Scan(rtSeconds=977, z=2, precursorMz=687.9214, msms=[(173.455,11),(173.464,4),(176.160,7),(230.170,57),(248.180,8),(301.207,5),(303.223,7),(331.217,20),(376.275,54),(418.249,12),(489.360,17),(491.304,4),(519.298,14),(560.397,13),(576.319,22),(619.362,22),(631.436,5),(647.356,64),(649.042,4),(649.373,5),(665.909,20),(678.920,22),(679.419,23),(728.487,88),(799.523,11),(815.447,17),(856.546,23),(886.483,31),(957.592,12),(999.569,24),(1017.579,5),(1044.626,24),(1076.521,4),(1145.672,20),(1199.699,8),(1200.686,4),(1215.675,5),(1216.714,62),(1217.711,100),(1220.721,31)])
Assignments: {"y1 +K(tmt)": 376.28, "y2 +I": 489.36, "y3 +A": 560.40, "y4 +A": 631.44, "y5 +P": 728.49, "y6 +A": 799.52, "y7 +G": 856.55, "y8 +T": 957.59, "y9 +S": 1044.63, "b1 +(tmt)-T": 331.22, "b2 +S": 418.25, "b3 +T": 519.30, "b4 +G": 576.32, "b5 +A": 647.36, "b7 +PA": 815.45, "b8 +A": 886.48, "b9 +I": 999.57, "a1": 303.22, "a3": 491.30, "a5": 619.36, "precursor-H2O^2+": 678.92, "cleaved tag": 230.17, "precursor-H2O^2+ 13C": 679.42}
Assignment: (tmt)-TSTGAPAAIK(tmt)
Certainty: 0.99
Also possible: none in contention
Modified residues: a TMT 6/10/11-plex tag on the N-terminus and a TMT 6/10/11-plex tag on K10
Chemical formula: C55[13C]8H109N13[15N]2O18
Intensity explained: 66%
From protein: Macrophage-capping protein (CAPG, P40121)
Protein positions: 128-137
Species: Homo sapiens
Stretches of unproven order: none

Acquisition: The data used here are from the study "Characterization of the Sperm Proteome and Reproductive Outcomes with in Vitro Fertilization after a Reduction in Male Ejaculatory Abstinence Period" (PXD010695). This one is from Homo sapiens. The digestion used trypsin. MS instrument: Orbitrap Fusion | fragmentation: HCD.